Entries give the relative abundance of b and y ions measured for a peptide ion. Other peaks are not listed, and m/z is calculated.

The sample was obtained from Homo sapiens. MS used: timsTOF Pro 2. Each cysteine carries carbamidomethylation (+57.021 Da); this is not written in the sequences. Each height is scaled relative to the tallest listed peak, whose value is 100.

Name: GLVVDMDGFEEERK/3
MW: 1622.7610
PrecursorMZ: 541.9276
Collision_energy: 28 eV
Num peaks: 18
270.1812 9 b3
303.2139 9 y2
419.2087 14 y6++
432.2565 14 y3
447.7194 14 y7++
505.2329 11 y8++
561.2991 15 y4
570.7531 20 y9++
628.2666 97 y10++
677.8008 100 y11++
690.3417 18 y5
727.3350 21 y12++
787.3655 8 b8
837.4101 11 y6
894.4316 11 y7
1009.4585 13 y8
1140.4990 10 y9
1255.5260 7 y10

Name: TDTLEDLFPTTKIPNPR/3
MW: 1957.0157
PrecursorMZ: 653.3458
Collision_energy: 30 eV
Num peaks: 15
217.0819 100 b2
318.1296 67 b3
431.2137 66 b4
483.2674 30 y4
512.3009 92 y9++
596.3515 54 y5
699.8906 65 y12++
764.4119 69 y13++
820.9540 100 y14++
825.4941 60 y7
871.4778 12 y15++
928.9913 54 y16++
935.4357 96 b8
1023.5945 49 y9
1170.6630 46 y10

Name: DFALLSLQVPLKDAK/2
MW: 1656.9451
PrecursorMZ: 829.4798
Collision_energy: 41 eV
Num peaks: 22
218.1499 38 y2
263.1026 57 b2
333.1768 54 y3
334.1397 40 b3
447.2238 87 b4
461.2718 6 y4
560.3079 30 b5
574.3559 11 y5
647.3399 19 b6
671.4086 100 y6
760.4240 36 b7
770.4771 25 y7
888.4825 15 b8
898.5356 48 y8
987.5510 22 b9
1011.6197 19 y9
1098.6517 47 y10
1211.7358 16 y11
1324.8198 15 y12
1325.7827 5 b12
1395.8569 10 y13
1440.8097 12 b13

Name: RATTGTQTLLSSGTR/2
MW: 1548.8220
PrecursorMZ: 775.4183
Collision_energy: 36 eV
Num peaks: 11
333.1881 100 y3
420.2201 81 y4
430.2408 81 b4
487.2623 72 b5
507.2521 67 y5
620.3362 44 y6
834.4680 19 y8
1043.5844 46 b10
1120.5957 39 y11
1322.6910 44 y13
1375.7175 72 b14

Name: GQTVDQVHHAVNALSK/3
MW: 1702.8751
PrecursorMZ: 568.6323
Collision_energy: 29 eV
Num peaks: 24
234.1448 8 y2
287.1350 9 b3
418.2660 4 y4
420.2403 30 y8++
488.7698 10 y9++
501.7412 19 b9++
532.3090 6 y5
537.2598 12 b10++
538.3040 11 y10++
586.7940 15 b11++
602.3333 23 y11++
631.3774 8 y6
643.8154 14 b12++
659.8467 59 y12++
702.4145 14 y7
709.3810 73 y13++
735.8760 11 b14++
759.9048 100 y14++
839.4734 19 y8
865.4163 5 b8
976.5323 14 y9
1075.6007 2 y10
1172.5807 15 b11
1286.6237 9 b12

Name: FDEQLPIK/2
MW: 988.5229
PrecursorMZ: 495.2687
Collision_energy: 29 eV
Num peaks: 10
260.1969 51 y2
263.1026 19 b2
357.2496 57 y3
470.3337 26 y4
520.2038 21 b4
598.3923 37 y5
633.2878 49 b5
727.4349 7 y6
842.4618 100 y7
843.4247 7 b7

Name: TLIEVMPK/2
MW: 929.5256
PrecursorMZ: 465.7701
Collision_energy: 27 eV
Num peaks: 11
215.1390 11 b2
244.1656 15 y2
328.2231 4 b3
375.2061 21 y3
457.2657 16 b4
474.2745 16 y4
556.3341 15 b5
603.3171 17 y5
687.3746 7 b6
716.4011 100 y6
829.4852 10 y7

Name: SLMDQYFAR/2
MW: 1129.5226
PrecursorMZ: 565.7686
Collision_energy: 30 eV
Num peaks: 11
201.1234 22 b2
246.1561 28 y2
332.1638 20 b3
393.2245 51 y3
447.1908 14 b4
556.2878 15 y4
575.2494 17 b5
684.3464 78 y5
738.3127 16 b6
799.3734 100 y6
930.4138 70 y7

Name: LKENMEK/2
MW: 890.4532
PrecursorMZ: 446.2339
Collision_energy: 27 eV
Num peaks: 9
276.1554 26 y2
371.2289 23 b3
407.1959 30 y3
485.2718 32 b4
521.2388 30 y4
616.3123 28 b5
650.2814 100 y5
745.3549 26 b6
778.3763 56 y6

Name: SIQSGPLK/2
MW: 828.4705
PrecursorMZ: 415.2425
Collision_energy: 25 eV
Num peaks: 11
201.1234 9 b2
260.1969 8 y2
329.1819 8 b3
357.2496 10 y3
414.2711 27 y4
416.2140 9 b4
473.2354 8 b5
501.3031 30 y5
570.2882 11 b6
629.3617 100 y6
742.4457 9 y7

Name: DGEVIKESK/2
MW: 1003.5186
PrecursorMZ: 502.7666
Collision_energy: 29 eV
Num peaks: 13
234.1448 16 y2
302.0983 56 b3
363.1874 26 y3
401.1667 24 b4
491.2824 44 y4
514.2507 9 b5
604.3665 100 y5
642.3457 1 b6
703.4349 71 y6
771.3883 31 b7
832.4775 19 y7
858.4203 11 b8
889.4989 6 y8